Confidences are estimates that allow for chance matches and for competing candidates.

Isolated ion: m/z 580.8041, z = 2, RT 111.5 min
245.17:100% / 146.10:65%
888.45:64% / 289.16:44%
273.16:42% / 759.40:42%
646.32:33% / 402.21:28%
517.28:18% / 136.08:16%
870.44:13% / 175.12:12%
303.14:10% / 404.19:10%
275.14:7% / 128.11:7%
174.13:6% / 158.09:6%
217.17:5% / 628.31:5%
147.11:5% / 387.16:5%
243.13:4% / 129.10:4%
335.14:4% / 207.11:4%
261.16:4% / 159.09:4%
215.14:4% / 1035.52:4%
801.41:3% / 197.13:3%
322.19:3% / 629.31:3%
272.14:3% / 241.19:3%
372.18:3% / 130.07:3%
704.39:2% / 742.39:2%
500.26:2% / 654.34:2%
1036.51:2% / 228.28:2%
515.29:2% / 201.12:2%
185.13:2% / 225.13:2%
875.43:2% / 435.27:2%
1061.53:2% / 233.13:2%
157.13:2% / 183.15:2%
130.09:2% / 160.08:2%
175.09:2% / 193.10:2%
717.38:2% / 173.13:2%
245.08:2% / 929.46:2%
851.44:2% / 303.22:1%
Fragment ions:
175.12	y1
289.16	y3
404.19	y4
517.28	y5
646.32	y6
759.40	y7
888.45	y8
1035.52	y9
273.16	b2
402.21	b3
515.29	b4
929.46	b8
158.09	y1-NH3
272.14	y3-NH3
387.16	y4-NH3
628.31	y6-H2O
870.44	y8-H2O
245.17	a2
215.14	internal EI-CO
225.13	internal EI-H2O
243.13	internal EI
372.18	internal EIE
Peptide matches: {"(+26)-VFEIEIDGGR": "moderate, 80%"}
Neutral mass: 1159.594 Da

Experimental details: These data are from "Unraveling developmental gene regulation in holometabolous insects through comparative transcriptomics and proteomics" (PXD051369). The sample material stems from Bombyx mori. The sample: material: whole animal; time: egg, freshly laid (white); stage: egg. Proteolysis was carried out with trypsin. MS instrument: Orbitrap Exploris 480 | fragmentation: HCD.